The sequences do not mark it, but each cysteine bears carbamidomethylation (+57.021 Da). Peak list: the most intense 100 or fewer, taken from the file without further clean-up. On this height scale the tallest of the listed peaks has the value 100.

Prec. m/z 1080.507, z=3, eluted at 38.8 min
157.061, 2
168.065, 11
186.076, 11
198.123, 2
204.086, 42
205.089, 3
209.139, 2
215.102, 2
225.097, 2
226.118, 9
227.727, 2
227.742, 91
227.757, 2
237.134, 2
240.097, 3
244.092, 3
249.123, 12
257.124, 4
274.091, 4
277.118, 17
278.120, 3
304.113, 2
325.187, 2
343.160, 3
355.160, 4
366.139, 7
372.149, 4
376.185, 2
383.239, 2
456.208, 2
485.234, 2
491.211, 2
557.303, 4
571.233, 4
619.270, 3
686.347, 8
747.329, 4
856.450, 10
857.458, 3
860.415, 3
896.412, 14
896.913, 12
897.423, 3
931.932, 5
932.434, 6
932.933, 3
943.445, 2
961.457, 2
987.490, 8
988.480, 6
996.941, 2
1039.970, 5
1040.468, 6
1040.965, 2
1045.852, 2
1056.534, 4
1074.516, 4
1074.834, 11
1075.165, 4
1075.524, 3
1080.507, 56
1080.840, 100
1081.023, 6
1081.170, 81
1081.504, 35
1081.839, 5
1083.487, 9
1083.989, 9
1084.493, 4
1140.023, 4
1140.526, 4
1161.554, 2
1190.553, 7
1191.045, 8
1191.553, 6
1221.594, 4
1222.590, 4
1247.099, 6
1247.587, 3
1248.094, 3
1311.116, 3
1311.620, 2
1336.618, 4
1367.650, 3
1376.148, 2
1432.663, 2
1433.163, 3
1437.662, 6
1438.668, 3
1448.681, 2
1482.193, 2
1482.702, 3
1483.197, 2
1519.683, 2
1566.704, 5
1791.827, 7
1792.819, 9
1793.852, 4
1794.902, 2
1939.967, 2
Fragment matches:
mz,ion
249.123,a2
277.118,b2
278.120,b2 isotope
304.113,int SSE
343.160,int VDQ
355.160,int PQE
372.149,int DQQ
376.185,b3
383.239,y3
456.208,int PQET
485.234,int DQQL
491.211,b4
557.303,y5
571.233,int PQETD
619.270,b5
686.347,y6
747.329,b6
856.450,y8
857.458,y8 isotope
860.415,b7
896.412,y16(2+)
896.913,y16(2+) isotope
931.932,y17(2+)
932.434,y17(2+) isotope
932.933,y17(2+) 2nd isotope
943.445,b8-H2O
961.457,b8
987.490,y9
1039.970,y19(2+)
1040.468,y19(2+) isotope
1040.965,y19(2+) 2nd isotope
1056.534,b9-H2O
1074.834,precursor-NH3(3+)
1075.165,precursor-NH3(3+) isotope
1080.507,precursor(3+)
1080.840,precursor(3+) isotope
1081.170,precursor(3+) 2nd isotope
1081.504,precursor(3+) 3rd isotope
1083.487,y20(2+)
1083.989,y20(2+) isotope
1084.493,y20(2+) 2nd isotope
1140.023,y21(2+)
1140.526,y21(2+) isotope
1190.553,y22(2+)
1191.045,y22(2+) isotope
1191.553,y22(2+) 2nd isotope
1221.594,y11
1222.590,y11 isotope
1247.099,y23(2+)
1311.116,y24(2+)
1311.620,y24(2+) isotope
1336.618,y12
1432.663,y26(2+)
1433.163,y26(2+) isotope
1437.662,y13
1438.668,y13 isotope
1448.681,b13
1482.193,y27(2+)
1482.702,y27(2+) isotope
1483.197,y27(2+) 2nd isotope
1566.704,y14
1791.827,y16
1792.819,y16 isotope
Top candidate: FEVDQQLTLSSEAPQETDSFMGIESSHVK
Confidence in the match: 99%
PTMs: none
Monoisotopic mass: 3238.4976 Da
Matched intensity: 69%
Bond coverage: 20 of 28
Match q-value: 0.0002
Measured neutral mass: 3238.499 Da

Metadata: The protease here was trypsin. Fragmentation = HCD.